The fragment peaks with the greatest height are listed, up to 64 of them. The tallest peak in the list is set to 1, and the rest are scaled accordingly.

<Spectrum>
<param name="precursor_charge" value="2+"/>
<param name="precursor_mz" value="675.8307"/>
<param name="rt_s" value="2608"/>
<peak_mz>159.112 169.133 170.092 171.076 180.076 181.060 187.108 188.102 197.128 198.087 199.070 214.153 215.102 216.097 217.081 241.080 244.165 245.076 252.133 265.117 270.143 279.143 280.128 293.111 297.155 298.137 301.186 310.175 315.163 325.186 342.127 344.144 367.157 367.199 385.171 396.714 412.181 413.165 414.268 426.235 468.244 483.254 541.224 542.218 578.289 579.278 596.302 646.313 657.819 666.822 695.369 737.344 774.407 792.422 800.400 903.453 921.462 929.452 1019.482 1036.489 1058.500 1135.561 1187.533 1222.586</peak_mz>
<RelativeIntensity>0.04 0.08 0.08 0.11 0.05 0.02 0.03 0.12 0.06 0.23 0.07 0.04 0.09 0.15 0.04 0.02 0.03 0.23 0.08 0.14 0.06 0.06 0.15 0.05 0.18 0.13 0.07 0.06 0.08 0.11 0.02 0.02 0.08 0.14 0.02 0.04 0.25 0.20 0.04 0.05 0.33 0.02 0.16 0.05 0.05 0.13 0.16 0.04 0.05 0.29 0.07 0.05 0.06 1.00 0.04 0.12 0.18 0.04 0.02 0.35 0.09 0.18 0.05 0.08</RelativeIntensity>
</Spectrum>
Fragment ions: 310.175 y2 +YK, 367.199 y3 +G, 468.244 y4 +T, 596.302 y5 +Q, 695.369 y6 +V, 792.422 y7 +P, 396.714 y7^2, 921.462 y8 +E, 1036.489 y9 +D, 1135.561 y10 +V, 1222.586 y11 +S, 216.097 b2 +QS, 315.163 b3 +V, 578.289 y5-H2O, 579.278 y5-NH3, 774.407 y7-H2O, 903.453 y8-H2O, 198.087 b2-H2O, 199.070 b2-NH3, 297.155 b3-H2O, 298.137 b3-NH3, 412.181 b4-H2O, 413.165 b4-NH3, 541.224 b5-H2O, 737.344 b7-H2O, 188.102 a2, 666.822 parent-H2O^2, 159.112 internal SV-CO, 169.133 internal PV-CO, 187.108 internal SV, 197.128 internal PV, 215.102 internal VD, 217.081 internal DE-CO, 245.076 internal DE, 325.186 internal PVQ, 342.127 internal DEP, 344.144 internal VDE, 426.235 internal PVQT, 483.254 internal PVQTG, 646.313 internal PVQTGY
Best match: QSVDEPVQTGYK
Confidence: 0.99
Modifications: none
Molecular formula: C58H91N15O22
Monoisotopic mass: 1349.6463 Da
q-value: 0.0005
Precursor neutral mass: 1349.647 Da

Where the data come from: Cleavage enzyme: trypsin. Acquisition: HCD on Q Exactive.